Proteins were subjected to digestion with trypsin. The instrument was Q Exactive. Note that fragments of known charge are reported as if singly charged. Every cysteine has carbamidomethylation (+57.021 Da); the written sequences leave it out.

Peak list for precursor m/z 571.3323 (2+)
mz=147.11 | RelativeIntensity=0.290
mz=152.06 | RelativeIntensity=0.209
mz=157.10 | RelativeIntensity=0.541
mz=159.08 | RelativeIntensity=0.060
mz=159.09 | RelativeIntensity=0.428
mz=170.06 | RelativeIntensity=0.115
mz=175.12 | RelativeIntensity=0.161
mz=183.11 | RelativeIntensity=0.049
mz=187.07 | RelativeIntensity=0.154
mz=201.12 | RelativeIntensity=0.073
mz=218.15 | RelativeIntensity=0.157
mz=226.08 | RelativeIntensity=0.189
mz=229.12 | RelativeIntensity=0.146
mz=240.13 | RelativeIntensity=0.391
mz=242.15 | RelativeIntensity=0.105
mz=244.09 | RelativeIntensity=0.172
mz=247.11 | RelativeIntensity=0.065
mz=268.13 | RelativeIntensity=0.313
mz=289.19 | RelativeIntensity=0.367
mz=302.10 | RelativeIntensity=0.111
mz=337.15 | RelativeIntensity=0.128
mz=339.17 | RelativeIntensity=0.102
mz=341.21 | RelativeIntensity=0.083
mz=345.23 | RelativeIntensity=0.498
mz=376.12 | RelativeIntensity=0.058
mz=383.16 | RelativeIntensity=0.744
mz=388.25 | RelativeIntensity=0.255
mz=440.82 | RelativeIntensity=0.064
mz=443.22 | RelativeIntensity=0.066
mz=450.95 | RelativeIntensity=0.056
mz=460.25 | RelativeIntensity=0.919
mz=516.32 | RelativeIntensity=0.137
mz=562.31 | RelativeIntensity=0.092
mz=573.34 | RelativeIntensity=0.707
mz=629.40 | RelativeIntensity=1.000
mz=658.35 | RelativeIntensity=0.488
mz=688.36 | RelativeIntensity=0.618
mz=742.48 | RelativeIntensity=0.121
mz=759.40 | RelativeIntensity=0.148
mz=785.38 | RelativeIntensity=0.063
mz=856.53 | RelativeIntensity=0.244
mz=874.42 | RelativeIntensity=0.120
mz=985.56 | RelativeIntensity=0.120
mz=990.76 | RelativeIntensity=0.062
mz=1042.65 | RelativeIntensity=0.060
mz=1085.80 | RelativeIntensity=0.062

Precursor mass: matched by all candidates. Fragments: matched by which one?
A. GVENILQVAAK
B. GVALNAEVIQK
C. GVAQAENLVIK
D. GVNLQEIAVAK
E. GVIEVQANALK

Best fit: A
The counts of b and y ions that match are 9 for A, 5 for B, 3 for C, 5 for D and 4 for E.

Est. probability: 99%
Fragment ions: 147.11 y1, 157.10 b2, 201.12 y2-NH3, 218.15 y2, 242.15 int(VAA), 268.13 b3-H2O, 289.19 y3, 383.16 b4-NH3, 388.25 y4, 516.32 y5, 629.40 y6, 742.48 y7, 856.53 y8